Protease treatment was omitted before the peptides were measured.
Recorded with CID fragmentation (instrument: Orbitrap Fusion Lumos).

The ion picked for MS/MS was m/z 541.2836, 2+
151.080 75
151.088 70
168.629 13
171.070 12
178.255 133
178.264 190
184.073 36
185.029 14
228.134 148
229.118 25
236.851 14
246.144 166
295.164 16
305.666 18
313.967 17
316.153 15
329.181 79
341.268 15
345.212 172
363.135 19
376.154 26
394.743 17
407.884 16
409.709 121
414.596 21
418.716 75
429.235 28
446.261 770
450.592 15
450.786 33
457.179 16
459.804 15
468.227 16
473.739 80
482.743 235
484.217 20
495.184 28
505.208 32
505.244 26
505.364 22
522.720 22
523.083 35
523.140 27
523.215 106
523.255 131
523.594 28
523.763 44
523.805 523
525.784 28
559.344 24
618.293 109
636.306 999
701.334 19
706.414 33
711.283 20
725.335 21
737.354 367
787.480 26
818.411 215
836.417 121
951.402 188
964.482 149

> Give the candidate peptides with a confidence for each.
EVM[Oxidation]FLTVQV (high)

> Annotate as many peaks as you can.
636.306: b5, 446.261: y4, 737.354: b6, 818.411: b7-H2O, 345.212: y3, 246.144: y2, 964.482: b8, 228.134: y2-H2O, 836.417: b7, 618.293: b5-H2O, 523.215: b4, 329.181: internal TVQ, 706.414: y6, 505.208: b4-H2O, 429.235: y4-NH3, 376.154: b3, 229.118: b2, 559.344: y5

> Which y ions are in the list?
y2, y3, y4, y5 and y6.

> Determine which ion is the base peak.
The m/z 636.306 peak is b5, meaning the first 5 residues (EVMFL), charge 1+.

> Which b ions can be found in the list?
b2, b3, b4, b5, b6, b7 and b8.

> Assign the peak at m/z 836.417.
m/z 836.417 is identified as b7, representing the first 7 residues (EVMFLTV), charge 1+.